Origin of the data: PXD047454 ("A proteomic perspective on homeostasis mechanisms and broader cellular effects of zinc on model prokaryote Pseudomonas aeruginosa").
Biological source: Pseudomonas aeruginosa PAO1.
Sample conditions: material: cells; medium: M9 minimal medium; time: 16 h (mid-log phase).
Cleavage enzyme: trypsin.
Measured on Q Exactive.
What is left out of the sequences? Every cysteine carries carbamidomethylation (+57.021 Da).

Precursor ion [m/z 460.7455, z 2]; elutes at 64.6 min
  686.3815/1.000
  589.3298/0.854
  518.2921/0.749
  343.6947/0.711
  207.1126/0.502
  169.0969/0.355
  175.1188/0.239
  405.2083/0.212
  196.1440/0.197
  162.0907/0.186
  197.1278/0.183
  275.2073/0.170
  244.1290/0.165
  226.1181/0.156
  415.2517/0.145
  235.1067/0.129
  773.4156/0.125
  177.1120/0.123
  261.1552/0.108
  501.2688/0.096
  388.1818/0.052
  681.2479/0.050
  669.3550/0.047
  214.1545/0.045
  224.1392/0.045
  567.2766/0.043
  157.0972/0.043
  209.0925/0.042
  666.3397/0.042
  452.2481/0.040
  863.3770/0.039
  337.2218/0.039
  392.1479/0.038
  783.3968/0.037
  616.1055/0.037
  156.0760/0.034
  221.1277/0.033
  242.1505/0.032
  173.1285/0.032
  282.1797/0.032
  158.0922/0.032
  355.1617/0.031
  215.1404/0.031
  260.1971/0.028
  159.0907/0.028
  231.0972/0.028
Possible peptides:
  FSPALTER (99%)
PTMs: none
Chemical formula: C41H65N11O13
Monoisotopic mass: 919.4763 Da
Error: +0.1 ppm
Share of listed intensity explained: 73%
Bonds covered: 6 of 7
Protein: GTPase Obg (obg, Q9HVL8)
Protein positions: 269-276
Protein's organism: Pseudomonas aeruginosa
Measured neutral mass: 919.476 Da
Fragment annotation: 175.12 [y1], 405.21 [y3], 518.29 [y4], 589.33 [y5], 686.38 [y6], 343.69 [y6 2+], 773.42 [y7], 235.11 [b2], 158.09 [y1-NH3], 388.18 [y3-NH3], 501.27 [y4-NH3], 669.36 [y6-NH3], 207.11 [a2], 169.10 [internal-PA], 197.13 [internal-LT-H2O], 215.14 [internal-LT], 231.10 [internal-TE], 282.18 [internal-PAL]